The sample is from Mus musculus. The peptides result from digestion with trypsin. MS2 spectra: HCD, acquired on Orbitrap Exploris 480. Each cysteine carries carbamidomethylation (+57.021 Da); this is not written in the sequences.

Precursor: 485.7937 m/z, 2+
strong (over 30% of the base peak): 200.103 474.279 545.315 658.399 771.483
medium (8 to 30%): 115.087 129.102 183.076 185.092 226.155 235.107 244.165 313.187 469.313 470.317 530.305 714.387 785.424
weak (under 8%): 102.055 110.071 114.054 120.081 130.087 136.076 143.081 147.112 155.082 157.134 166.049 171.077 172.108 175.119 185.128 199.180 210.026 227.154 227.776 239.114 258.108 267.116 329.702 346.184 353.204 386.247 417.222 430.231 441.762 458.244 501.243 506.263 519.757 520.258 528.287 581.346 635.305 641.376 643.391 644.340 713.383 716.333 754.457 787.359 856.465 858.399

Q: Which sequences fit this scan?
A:
1. AQILAGGRGK (confident)

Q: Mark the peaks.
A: y(1)-H2O+ (129.10) | y(1)-NH3+ (130.09) | y(1)+ (147.11) | int(LA-CO) (157.13) | a(2)+ (172.11) | b(2)-NH3+ (183.08) | int(LA) (185.13) | b(2)+ (200.10) | b(3)+ (313.19) | y(7)++ (329.70) | y(8)++ (386.25) | y(9)-NH3++ (441.76) | y(5)+ (474.28) | y(6)-NH3+ (528.29) | y(6)+ (545.32) | y(7)-NH3+ (641.38) | y(7)+ (658.40) | y(8)-NH3+ (754.46) | y(8)+ (771.48)

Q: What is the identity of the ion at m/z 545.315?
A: m/z: 545.315 | Ion: y(6)+ | Description: the last 6 residues (AGGRGK), charge 1+

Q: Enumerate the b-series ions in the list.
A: b2 and b3.

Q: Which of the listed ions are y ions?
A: y1, y5, y6, y7 and y8.